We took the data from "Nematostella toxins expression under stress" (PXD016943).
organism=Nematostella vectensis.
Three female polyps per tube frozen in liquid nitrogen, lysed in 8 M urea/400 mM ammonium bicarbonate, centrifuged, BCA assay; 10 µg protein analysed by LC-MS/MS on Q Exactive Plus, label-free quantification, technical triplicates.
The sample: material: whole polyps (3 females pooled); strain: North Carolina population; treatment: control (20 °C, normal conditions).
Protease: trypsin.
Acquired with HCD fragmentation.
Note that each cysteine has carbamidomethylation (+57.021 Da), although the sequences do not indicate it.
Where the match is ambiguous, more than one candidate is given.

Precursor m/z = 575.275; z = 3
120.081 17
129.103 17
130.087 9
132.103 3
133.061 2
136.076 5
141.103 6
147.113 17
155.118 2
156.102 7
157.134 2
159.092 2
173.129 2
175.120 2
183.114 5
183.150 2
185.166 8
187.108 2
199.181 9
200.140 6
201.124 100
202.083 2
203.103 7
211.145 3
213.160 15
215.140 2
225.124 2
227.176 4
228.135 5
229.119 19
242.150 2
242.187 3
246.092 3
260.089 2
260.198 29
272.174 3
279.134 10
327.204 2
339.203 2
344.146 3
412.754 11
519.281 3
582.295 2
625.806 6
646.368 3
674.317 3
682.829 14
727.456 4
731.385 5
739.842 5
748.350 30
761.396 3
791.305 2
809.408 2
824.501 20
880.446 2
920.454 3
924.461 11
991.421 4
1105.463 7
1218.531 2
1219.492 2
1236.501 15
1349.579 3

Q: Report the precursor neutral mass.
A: 1722.803 Da, found by subtracting 1.00728 from the m/z and multiplying the difference by 3.

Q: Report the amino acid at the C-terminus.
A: Lysine [K].

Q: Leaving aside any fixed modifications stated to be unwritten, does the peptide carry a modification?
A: No, there is none to report.

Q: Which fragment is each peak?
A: 129.10 y1-H2O, 130.09 y1-NH3, 147.11 y1, 201.12 a2, 202.08 internal NS, 229.12 b2, 242.19 y2-H2O, 246.09 internal MN, 260.09 internal SGD, 260.20 y2, 519.28 y5, 582.30 y10++, 625.81 y11++, 674.32 b6, 682.83 y12++, 739.84 y13-NH3++, 748.35 y13++, 1349.58 b12

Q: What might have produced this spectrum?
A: DIMNSIDREMSGDLK (99%)

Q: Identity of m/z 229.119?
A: Peak m/z 229.119 -> b2: the first 2 residues (DI), charge 1+.

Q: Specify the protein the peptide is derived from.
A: Annexin (NEMVEDRAFT_v1g195888, A7T6G0), residues 193 to 207.

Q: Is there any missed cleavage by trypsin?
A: Missed sites: 1, after R8.